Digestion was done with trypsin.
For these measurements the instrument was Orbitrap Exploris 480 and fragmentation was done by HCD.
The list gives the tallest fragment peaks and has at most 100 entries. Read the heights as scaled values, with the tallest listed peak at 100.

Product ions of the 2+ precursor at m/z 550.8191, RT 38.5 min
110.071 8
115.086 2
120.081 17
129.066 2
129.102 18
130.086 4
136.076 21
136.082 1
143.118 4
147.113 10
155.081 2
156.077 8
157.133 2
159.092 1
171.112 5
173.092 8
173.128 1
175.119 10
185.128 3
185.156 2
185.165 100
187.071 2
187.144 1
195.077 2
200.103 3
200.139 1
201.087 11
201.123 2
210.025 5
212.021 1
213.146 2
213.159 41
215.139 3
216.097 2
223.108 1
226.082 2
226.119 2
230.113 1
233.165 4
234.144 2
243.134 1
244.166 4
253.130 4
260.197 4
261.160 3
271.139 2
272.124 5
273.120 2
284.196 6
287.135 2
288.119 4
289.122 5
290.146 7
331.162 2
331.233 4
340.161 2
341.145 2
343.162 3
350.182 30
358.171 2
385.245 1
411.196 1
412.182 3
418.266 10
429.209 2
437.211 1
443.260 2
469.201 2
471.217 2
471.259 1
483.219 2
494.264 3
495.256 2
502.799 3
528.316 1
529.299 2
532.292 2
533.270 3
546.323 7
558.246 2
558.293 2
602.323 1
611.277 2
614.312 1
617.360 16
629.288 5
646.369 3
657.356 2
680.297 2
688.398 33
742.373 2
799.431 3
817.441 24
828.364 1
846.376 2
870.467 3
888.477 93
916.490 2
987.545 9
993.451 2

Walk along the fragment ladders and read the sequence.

The precursor has m/z 550.8191 and charge 2+, which gives a neutral mass of 1099.624 Da.

We read the y series from the C-terminus, starting from water plus a proton (19.018):
y1 147.113: +128.095 = K
y2 260.197: +113.084 = L/I
y3 331.233: +71.036 = A
y4 418.266: +87.033 = S
y5 546.323: +128.057 = Q
y6 617.360: +71.037 = A
y7 688.398: +71.038 = A
y8 817.441: +129.043 = E
y9 888.477: +71.036 = A
y10 987.545: +99.068 = V
From: last y ion; to: whole peptide (MH+); difference: 113.09 = L/I

From a start of one proton (1.007), the b ions read from the N-terminal end:
b2 213.159: +212.152 = maybe L/I + V; order not shown
b3 284.196: +71.037 = A

We match the spectrum to LVAEAAQSALK, calculated mass 1099.624 Da. The masses do not tell L from I, so that choice is not read from the ladders.

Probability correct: 0.99
Fragment matches:
147.11,y1
260.20,y2
331.23,y3
418.27,y4
546.32,y5
617.36,y6
688.40,y7
817.44,y8
888.48,y9
987.55,y10
213.16,b2
284.20,b3
129.10,y1-H2O
130.09,y1-NH3
528.32,y5-H2O
529.30,y5-NH3
799.43,y8-H2O
870.47,y9-H2O
185.17,a2
143.12,VA-CO internal
157.13,AL-CO internal
171.11,VA internal
173.09,AE-CO internal
185.13,AL internal
200.10,AQ internal
201.09,AE internal
216.10,QS internal
271.14,AAQ internal
272.12,AEA internal
287.14,AQS internal
343.16,AEAA internal
358.17,AAQS internal